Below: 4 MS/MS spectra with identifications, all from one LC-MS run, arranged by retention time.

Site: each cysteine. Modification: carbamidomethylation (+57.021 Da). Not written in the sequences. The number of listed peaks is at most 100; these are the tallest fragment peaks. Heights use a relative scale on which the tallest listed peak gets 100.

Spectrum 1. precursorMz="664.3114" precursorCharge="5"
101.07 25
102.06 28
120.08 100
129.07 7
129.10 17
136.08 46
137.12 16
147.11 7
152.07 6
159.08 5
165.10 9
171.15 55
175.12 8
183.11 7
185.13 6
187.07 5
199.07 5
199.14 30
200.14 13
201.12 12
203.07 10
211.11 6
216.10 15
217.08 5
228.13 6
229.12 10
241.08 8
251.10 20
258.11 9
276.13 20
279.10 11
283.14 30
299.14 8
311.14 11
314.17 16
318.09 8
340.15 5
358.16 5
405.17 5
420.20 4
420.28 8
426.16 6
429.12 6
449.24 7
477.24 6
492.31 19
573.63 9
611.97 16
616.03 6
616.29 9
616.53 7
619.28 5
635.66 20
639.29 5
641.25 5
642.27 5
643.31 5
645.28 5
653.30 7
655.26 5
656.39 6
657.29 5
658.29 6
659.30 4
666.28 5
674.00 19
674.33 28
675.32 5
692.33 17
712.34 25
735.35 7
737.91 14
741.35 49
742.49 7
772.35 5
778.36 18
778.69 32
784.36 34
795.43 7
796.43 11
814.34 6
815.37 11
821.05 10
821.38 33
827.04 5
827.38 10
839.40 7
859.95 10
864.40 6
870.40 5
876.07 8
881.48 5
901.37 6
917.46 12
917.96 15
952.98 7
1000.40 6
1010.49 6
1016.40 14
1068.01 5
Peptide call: VVDYSQFQESDDADEDYGRDSGPPTKKIR
Match confidence: 0.99
Formula: C141H213N39O54
Precursor error: +2.6 ppm
Share of listed intensity explained: 66%
Fragment assignments:
m/z 175.12: y1+
m/z 742.49: y6+
m/z 420.28: y7++
m/z 492.31: y9++
m/z 656.39: y12++
m/z 737.91: y13++
m/z 795.43: y14++
m/z 859.95: y15++
m/z 573.63: y15+++
m/z 917.46: y16++
m/z 611.97: y16+++
m/z 952.98: y17++
m/z 635.66: y17+++
m/z 1010.49: y18++
m/z 674.00: y18+++
m/z 1068.01: y19++
m/z 712.34: y19+++
m/z 741.35: y20+++
m/z 784.36: y21+++
m/z 827.04: y22+++
m/z 876.07: y23+++
m/z 199.14: b2+
m/z 314.17: b3+
m/z 477.24: b4+
m/z 692.33: b6+
m/z 839.40: b7+
m/z 200.14: y3-NH3++
m/z 821.38: b7-H2O+
m/z 171.15: a2+
m/z 449.24: a4+
m/z 159.08: DA-CO internal
m/z 187.07: DA internal
m/z 199.07: ES-H2O internal
m/z 203.07: SD internal
m/z 216.10: SQ internal
m/z 217.08: ES internal
m/z 251.10: YS internal
m/z 258.11: QE internal
m/z 276.13: QF internal
m/z 279.10: DY internal
m/z 318.09: SDD internal
m/z 101.07: Imm-Q
m/z 102.06: Imm-E
m/z 120.08: Imm-F
m/z 136.08: Imm-Y
m/z 674.33: y18+++ M+1
m/z 827.38: y22+++ M+1
m/z 917.96: y16++ M+1

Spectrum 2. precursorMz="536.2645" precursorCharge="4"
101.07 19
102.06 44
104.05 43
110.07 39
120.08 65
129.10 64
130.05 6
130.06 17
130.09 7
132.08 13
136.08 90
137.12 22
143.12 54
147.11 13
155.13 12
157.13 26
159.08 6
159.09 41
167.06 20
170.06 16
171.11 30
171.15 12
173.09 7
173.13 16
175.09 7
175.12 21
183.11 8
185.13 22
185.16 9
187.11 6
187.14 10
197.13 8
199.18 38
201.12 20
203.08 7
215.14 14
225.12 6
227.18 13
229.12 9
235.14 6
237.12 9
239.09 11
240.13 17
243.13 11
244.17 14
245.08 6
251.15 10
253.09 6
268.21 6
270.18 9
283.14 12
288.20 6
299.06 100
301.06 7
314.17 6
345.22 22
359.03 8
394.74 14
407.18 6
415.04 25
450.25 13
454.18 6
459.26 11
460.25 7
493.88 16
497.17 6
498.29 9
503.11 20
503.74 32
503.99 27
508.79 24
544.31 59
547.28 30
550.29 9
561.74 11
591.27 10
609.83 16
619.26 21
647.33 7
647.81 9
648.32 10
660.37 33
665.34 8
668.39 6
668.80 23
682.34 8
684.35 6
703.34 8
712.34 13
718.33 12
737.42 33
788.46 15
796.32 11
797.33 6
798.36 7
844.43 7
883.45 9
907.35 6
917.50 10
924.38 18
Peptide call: WLHN[Deamidated]EDQMAVEKLSDGIR
Match confidence: 0.90
Competing matches: WLHNEDQ[Deamidated]MAVEKLSDGIR (prob. 0.10)
Positional isomers that this scan does not fully resolve.
Formula: C92H144N26O31S
Precursor error: +3.6 ppm
Share of listed intensity explained: 29%
Fragment assignments, assuming the first:
m/z 175.12: y1+
m/z 288.20: y2+
m/z 345.22: y3+
m/z 460.25: y4+
m/z 547.28: y5+
m/z 660.37: y6+
m/z 788.46: y7+
m/z 394.74: y7++
m/z 917.50: y8+
m/z 459.26: y8++
m/z 508.79: y9++
m/z 544.31: y10++
m/z 609.83: y11++
m/z 796.32: b6+
m/z 924.38: b7+
m/z 450.25: y8-H2O++
m/z 665.34: y12-NH3++
m/z 907.35: b7-NH3+
m/z 454.18: b7-NH3++
m/z 101.07: Imm-Q
m/z 102.06: Imm-E
m/z 104.05: Imm-M
m/z 110.07: Imm-H
m/z 159.09: Imm-W

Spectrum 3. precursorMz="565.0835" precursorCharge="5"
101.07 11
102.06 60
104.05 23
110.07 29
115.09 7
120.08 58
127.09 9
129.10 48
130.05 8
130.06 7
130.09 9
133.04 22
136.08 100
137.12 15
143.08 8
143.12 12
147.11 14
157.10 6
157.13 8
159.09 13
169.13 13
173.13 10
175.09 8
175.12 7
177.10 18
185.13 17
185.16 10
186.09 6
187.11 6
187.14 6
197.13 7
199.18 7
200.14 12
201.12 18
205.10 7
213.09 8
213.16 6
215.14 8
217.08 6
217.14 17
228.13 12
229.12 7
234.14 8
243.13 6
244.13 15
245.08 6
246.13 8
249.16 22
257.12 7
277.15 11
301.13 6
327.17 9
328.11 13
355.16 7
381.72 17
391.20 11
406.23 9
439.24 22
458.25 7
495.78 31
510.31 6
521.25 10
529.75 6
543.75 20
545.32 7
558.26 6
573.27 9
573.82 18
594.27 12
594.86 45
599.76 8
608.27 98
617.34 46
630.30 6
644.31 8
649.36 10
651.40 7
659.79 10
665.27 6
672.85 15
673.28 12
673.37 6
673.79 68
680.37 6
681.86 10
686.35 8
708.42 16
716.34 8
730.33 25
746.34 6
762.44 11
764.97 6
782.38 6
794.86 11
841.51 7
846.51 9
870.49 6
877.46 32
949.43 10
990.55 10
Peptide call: TREGNDLYHEMIESGVIN[Deamidated]LKDATSK
Match confidence: 0.99
Formula: C119H193N33O44S
Precursor error: +7.5 ppm
Share of listed intensity explained: 61%
Fragment assignments:
m/z 147.11: y1+
m/z 234.14: y2+
m/z 406.23: y4+
m/z 521.25: y5+
m/z 649.36: y6+
m/z 762.44: y7+
m/z 381.72: y7++
m/z 877.46: y8+
m/z 439.24: y8++
m/z 990.55: y9+
m/z 495.78: y9++
m/z 545.32: y10++
m/z 573.82: y11++
m/z 617.34: y12++
m/z 681.86: y13++
m/z 558.26: b5+
m/z 673.28: b6+
m/z 949.43: b8+
m/z 543.75: b9++
m/z 608.27: b10++
m/z 673.79: b11++
m/z 730.33: b12++
m/z 794.86: b13++
m/z 129.10: y1-H2O+
m/z 130.09: y1-NH3+
m/z 672.85: y13-H2O++
m/z 599.76: b10-NH3++
m/z 665.27: b11-NH3++
m/z 157.10: GV internal
m/z 185.16: VI-CO internal
m/z 201.12: DL-CO internal
m/z 213.16: VI internal
m/z 215.14: IE-CO internal
m/z 217.08: ES internal
m/z 229.12: DL internal
m/z 243.13: IE internal
m/z 244.13: KD internal
m/z 249.16: LY-CO internal
m/z 277.15: LY internal
m/z 301.13: YH internal
m/z 102.06: Imm-E
m/z 104.05: Imm-M
m/z 110.07: Imm-H
m/z 136.08: Imm-Y

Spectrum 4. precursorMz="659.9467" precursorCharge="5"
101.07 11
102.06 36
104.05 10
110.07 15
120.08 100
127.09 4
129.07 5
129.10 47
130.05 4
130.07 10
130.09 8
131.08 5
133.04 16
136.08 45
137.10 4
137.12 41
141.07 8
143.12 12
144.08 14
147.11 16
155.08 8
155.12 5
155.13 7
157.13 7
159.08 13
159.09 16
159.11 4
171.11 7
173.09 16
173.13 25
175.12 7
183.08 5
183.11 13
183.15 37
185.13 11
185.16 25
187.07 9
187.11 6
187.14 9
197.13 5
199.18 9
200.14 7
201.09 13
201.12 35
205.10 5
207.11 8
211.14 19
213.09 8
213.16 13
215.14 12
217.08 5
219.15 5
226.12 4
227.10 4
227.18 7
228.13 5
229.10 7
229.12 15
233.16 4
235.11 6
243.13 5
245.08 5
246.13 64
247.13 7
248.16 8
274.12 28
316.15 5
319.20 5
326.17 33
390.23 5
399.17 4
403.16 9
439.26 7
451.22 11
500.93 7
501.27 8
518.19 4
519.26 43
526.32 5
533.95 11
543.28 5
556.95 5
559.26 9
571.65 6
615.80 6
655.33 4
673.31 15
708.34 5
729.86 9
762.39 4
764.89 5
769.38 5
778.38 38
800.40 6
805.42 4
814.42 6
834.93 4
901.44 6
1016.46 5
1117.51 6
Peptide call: CLEN[Deamidated]GNLKEKDILVLPLDLTDTGSHEAATK
Match confidence: 0.95
Formula: C141H235N37O51S
Precursor error: +9.6 ppm
Share of listed intensity explained: 40%
Fragment assignments:
m/z 147.11: y1+
m/z 248.16: y2+
m/z 319.20: y3+
m/z 390.23: y4+
m/z 901.44: y9+
m/z 451.22: y9++
m/z 1016.46: y10+
m/z 1117.51: y11+
m/z 559.26: y11++
m/z 615.80: y12++
m/z 673.31: y13++
m/z 729.86: y14++
m/z 778.38: y15++
m/z 519.26: y15+++
m/z 834.93: y16++
m/z 556.95: y16+++
m/z 274.12: b2+
m/z 403.16: b3+
m/z 518.19: b4+
m/z 708.34: b12++
m/z 764.89: b13++
m/z 814.42: b14++
m/z 543.28: b14+++
m/z 129.10: y1-H2O+
m/z 130.09: y1-NH3+
m/z 187.11: y4-NH3++
m/z 501.27: y5-H2O+
m/z 769.38: y15-H2O++
m/z 805.42: b14-H2O++
m/z 133.04: a1+
m/z 246.13: a2+
m/z 326.17: PLD internal
m/z 439.26: LPLD internal
m/z 655.33: PLDLTD internal
m/z 102.06: Imm-E
m/z 110.07: Imm-H

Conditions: The sample analysed here came from Homo sapiens. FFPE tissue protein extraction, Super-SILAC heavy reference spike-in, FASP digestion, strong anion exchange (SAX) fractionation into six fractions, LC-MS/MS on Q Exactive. enzyme=trypsin. The method of fragmentation was HCD.